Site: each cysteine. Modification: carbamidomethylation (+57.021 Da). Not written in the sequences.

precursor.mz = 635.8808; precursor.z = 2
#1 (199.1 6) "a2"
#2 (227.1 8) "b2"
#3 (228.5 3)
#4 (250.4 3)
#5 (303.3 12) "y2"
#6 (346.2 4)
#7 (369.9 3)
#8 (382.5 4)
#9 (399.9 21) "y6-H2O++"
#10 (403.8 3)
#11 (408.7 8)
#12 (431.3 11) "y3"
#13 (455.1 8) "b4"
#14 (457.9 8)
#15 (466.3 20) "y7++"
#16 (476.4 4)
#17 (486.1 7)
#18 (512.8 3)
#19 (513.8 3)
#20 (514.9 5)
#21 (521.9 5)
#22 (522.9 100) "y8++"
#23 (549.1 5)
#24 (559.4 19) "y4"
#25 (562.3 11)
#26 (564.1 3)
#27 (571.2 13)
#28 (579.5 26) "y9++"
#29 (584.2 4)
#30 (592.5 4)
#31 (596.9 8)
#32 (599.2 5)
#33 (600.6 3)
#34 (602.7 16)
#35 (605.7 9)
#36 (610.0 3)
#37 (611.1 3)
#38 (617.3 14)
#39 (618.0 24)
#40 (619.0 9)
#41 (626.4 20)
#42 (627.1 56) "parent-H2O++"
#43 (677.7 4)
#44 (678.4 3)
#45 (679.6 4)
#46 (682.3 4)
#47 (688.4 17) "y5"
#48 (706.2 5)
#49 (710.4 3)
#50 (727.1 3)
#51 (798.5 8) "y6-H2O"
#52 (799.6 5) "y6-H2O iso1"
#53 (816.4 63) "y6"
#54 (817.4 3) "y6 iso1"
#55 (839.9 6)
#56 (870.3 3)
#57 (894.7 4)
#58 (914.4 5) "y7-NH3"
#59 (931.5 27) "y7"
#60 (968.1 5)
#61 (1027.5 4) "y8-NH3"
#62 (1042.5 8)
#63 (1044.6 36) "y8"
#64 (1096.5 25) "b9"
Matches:
1. LLLDQEQKKR [99%]
Molecular formula: C55H99N17O17
Monoisotopic mass: 1269.7405 Da
Precursor error: +5.2 ppm
Bond coverage: 9 of 9
Protein: DnaJ homolog subfamily C member 8 (DNAJC8, O75937)
Protein positions: 109-118
Organism: Homo sapiens

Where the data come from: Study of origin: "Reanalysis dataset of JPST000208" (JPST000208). Species of origin: Homo sapiens. The sample: material: cultured cells; health: colorectal cancer; mixed cell lines: SW480 (non-metastatic) and SW620 (metastatic). Proteins were proteolysed with trypsin. What were the spectra measured on? LTQ Orbitrap Velos. Expect fragment mass errors of up to 0.5 m/z.